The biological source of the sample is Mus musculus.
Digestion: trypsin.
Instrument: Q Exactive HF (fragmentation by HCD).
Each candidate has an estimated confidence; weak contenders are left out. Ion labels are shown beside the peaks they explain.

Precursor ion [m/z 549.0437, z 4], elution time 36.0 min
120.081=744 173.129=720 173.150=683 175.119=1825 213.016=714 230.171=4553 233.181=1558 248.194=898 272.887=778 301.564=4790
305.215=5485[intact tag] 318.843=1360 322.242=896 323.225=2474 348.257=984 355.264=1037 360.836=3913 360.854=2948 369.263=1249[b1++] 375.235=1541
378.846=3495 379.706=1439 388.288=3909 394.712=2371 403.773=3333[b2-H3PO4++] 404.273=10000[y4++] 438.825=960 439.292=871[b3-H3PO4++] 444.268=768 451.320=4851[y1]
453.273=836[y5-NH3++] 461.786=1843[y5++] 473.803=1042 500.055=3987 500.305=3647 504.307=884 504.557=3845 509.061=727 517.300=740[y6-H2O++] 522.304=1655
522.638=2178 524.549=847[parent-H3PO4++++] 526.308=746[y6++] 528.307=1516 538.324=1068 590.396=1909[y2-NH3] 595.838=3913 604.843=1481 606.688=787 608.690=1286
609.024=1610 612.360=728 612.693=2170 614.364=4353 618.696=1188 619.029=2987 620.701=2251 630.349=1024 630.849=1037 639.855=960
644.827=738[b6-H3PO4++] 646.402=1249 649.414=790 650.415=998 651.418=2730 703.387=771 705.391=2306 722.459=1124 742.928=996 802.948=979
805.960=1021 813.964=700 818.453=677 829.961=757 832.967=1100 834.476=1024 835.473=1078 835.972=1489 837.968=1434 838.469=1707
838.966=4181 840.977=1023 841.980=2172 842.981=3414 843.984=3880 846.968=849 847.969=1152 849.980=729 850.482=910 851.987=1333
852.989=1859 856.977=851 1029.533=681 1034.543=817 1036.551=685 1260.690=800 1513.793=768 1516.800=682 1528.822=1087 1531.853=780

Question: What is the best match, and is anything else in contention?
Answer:
  (tmtpro)-K(tmtpro)S(ph)AS(ph)EDSIRK(tmtpro)	almost certain

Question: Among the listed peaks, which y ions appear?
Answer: y1, y4, y5 and y6.

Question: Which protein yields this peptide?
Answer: Sodium channel protein type 2 subunit alpha (Scn2a, B1AWN6), residues 525 to 534.

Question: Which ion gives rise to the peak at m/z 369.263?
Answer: m/z 369.263, ion b1++, the first residue (K), charge 2+.

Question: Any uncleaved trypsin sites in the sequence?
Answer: The peptide has 2, after K1 and R9.